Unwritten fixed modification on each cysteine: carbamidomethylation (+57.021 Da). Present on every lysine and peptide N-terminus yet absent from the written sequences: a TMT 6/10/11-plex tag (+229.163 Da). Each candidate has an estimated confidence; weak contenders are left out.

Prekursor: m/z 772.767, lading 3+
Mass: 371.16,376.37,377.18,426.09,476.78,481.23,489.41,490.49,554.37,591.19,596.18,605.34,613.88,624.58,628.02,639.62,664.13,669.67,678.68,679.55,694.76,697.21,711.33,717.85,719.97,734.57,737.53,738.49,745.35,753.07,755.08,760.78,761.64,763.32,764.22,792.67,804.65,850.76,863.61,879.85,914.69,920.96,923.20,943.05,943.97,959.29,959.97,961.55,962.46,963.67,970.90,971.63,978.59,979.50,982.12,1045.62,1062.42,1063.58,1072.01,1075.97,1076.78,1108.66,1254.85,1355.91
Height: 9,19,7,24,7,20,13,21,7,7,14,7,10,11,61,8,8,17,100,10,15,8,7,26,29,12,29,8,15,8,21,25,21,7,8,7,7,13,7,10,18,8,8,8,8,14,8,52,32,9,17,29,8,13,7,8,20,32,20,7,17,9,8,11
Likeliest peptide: ALPLILEQFTPTATDGMIR 99%
Mods: only the fixed ones | Chemical formula: C102[13C]4H175N24[15N]O30S | Calculated monoisotopic mass: 2315.2762 Da | Matched intensity: 46% | Cleavages seen: 11 of 18 | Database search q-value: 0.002 | From protein: Importin subunit alpha (PAPYR_148, A0ABQ8UV00) | Cleavage: one end was not made by the enzyme | Residues the ladder does not order: A1-L4, P11-T12, A13-T14, G16-I18
Explained peaks:
| m/z | ion |
|---|---|
| 481.23 | y9 2+ |
| 591.19 | y5 |
| 605.34 | y11 2+ |
| 624.58 | b4 |
| 628.02 | b9 2+ |
| 669.67 | y12 2+ or b10-H2O 2+ |
| 678.68 | b10 2+ |
| 737.53 | b5 |
| 738.49 | b5 13C |
| 745.35 | y7-H2O |
| 763.32 | y7 |
| 850.76 | b6 |
| 863.61 | b14 2+ |
| 920.96 | b15 2+ |
| 943.05 | y17-H2O 2+ |
| 961.55 | y9 |
| 962.46 | y9 13C |
| 979.50 | b7 |
| 1062.42 | y10 |
| 1072.01 | b18 2+ |
| 1254.85 | b9 |
| 1355.91 | b10 |

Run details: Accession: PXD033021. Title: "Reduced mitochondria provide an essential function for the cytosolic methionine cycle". Taxonomy: Paratrimastix pyriformis. The sample: material: cells; tmt channels: differential centrifugation subcellular fractions (LOPIT). Digestion: trypsin. Instrument: Orbitrap Fusion (fragmentation by CID). MS2 resolution: low (0.5 m/z tolerance).